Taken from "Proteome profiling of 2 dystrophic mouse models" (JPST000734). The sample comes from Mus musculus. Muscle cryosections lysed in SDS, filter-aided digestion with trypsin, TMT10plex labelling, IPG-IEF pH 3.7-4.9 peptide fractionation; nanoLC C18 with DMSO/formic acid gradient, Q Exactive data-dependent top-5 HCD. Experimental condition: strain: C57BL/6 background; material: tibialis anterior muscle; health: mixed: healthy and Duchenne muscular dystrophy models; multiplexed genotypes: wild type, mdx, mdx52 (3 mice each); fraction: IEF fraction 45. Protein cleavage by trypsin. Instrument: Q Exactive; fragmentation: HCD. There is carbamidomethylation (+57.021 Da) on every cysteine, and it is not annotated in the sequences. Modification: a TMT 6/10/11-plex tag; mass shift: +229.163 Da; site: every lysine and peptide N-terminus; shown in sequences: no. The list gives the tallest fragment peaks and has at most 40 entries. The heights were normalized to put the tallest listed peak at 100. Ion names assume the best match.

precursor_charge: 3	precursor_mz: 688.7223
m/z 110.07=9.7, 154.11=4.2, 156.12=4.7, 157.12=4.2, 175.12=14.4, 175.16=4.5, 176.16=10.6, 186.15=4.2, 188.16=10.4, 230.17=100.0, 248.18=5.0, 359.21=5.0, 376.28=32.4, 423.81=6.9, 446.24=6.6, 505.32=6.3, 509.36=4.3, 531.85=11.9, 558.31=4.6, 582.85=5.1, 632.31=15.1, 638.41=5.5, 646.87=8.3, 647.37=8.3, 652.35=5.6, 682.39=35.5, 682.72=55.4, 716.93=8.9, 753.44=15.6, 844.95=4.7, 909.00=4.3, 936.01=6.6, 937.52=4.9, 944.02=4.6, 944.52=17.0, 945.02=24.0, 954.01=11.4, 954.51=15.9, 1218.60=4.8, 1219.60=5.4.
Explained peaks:
  376.28 y1
  505.32 y2
  716.93 y8 2+
  446.24 b2
  632.31 b4
  652.35 b8 2+
  844.95 b11 2+
  230.17 whole tag
Best hit: SEADAEKNLE[Methyl]EK, 0.35